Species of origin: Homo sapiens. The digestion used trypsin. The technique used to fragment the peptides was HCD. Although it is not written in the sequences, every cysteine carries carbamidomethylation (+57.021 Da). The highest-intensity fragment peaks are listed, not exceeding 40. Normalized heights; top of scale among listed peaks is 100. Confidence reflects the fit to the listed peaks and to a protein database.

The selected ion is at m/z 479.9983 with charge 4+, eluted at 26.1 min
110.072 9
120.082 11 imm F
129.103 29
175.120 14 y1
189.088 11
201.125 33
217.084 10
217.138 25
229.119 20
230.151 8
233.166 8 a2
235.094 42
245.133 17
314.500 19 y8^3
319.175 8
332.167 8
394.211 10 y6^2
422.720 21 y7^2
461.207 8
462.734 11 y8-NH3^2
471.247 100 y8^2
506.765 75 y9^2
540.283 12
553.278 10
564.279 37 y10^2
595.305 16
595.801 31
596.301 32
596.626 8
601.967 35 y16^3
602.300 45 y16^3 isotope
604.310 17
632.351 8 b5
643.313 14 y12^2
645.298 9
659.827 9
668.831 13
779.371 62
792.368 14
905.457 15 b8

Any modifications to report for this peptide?
Nope.

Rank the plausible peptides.
LFRSQSADAPGPTERER
Confidence: almost certain

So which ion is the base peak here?
The annotation at m/z 471.247 is y8^2, which stands for the last 8 residues (PGPTERER), charge 2+.